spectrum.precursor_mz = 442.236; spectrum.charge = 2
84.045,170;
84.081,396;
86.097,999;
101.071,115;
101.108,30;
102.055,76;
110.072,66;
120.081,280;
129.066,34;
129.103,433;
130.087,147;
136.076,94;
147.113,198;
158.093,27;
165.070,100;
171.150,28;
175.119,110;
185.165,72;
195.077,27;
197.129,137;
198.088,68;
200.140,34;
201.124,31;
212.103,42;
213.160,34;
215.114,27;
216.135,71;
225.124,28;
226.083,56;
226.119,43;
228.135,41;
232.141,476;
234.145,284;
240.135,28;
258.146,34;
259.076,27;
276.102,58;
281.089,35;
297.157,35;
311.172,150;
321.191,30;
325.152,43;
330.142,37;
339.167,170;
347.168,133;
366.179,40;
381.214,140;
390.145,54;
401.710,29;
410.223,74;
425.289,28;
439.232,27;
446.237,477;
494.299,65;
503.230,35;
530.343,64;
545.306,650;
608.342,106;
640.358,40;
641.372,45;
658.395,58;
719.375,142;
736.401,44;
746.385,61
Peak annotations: y1 +K 147.113, y2 +S 234.145, y3 +F 381.214, y5 +IN 608.342, y1-H2O 129.103, y1-NH3 130.087, y2-H2O 216.135, b6-H2O 719.375, a1 101.108, imm. K-NH3 84.081, imm. L/I 86.097, imm. F 120.081
Likeliest peptide: KM[+15.9949]INFSK
Certainty: fairly confident
Mods: oxidation on M2
Calculated monoisotopic mass: 882.4633 Da
Bond coverage: 4 of 6

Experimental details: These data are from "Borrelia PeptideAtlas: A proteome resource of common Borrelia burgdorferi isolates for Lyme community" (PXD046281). The biological material was derived from Borreliella burgdorferi. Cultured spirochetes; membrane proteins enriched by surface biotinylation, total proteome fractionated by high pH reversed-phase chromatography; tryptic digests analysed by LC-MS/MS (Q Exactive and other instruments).